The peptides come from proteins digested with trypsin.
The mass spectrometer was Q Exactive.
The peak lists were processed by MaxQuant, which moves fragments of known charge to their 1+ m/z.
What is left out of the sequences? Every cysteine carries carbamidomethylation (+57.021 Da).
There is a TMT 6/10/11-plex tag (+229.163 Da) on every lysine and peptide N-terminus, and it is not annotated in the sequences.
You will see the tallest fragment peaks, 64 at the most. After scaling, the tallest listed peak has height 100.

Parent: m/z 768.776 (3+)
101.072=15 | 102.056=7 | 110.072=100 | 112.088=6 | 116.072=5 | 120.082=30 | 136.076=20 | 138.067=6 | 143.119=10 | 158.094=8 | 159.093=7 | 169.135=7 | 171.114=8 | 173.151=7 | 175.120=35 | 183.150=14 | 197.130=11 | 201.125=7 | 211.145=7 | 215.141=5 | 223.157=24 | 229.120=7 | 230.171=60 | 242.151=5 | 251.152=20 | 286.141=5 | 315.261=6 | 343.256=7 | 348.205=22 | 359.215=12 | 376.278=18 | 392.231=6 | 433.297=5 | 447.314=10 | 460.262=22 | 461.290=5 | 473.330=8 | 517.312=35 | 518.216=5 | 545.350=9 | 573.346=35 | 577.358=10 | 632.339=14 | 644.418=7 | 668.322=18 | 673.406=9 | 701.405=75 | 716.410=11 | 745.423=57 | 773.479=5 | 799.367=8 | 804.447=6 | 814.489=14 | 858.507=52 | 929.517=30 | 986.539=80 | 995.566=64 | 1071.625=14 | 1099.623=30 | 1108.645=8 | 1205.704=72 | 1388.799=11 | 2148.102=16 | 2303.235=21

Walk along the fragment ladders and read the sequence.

Precursor neutral mass is 2303.306 Da (m/z 768.776, charge state 3+).

y-ion ladder, read starting at the C-terminus, from H2O plus a proton (19.018):
y1 175.120: +156.102 = R
y ion 517.312: +342.192 = a gap consistent with R + W
y ion 632.339: +115.027 = D
y ion 745.423: +113.084 = L/I
y ion 858.507: +113.084 = L/I
y ion 995.566: +137.059 = H
y ion 1108.645: +113.079 = L/I
y ion 1205.704: +97.059 = P
From the last y ion up to MH+: 1098.61 = unidentified residues

b-ion series, N-terminus onward, starting at 1.007 (a proton):
b1 359.215: +358.208 = E with the terminal +229.16
b2 460.262: +101.047 = T
b3 573.346: +113.084 = L/I
b4 701.405: +128.059 = Q
b5 814.489: +113.084 = L/I
b6 929.517: +115.028 = D
b7 986.539: +57.022 = G
b8 1099.623: +113.084 = L/I

Sequence with mass gaps: ETLQLDGLPLHLLD[gap 342.192]R. L = Leu or Ile.

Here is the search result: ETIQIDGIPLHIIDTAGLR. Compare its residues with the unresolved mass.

TAGL weighs 342.190, for the gap of 342.192.
Peptide mass: 2303.305 Da (calculated).

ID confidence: 99%
Peak assignments: 175.12 (y1), 517.31 (y5), 632.34 (y6), 745.42 (y7), 858.51 (y8), 995.57 (y9), 1108.65 (y10), 1205.70 (y11), 359.22 (b1), 460.26 (b2), 573.35 (b3), 701.41 (b4), 814.49 (b5), 929.52 (b6), 986.54 (b7), 1099.62 (b8), 158.09 (y1-NH3), 545.35 (a3), 673.41 (a4), 1071.63 (a8), 143.12 (int GI-CO), 171.11 (int GI), 183.15 (int IP-CO), 197.13 (int TI-H2O), 201.13 (int ID-CO), 211.15 (int IP), 215.14 (int TI), 223.16 (int LH-CO), 229.12 (int ID), 242.15 (int IQ), 251.15 (int LH), 286.14 (int IDG), 348.21 (int PLH), 461.29 (int IPLH), 101.07 (imm Q), 102.06 (imm E), 110.07 (imm H), 112.09 (imm R-NH3), 230.17 (tag ion)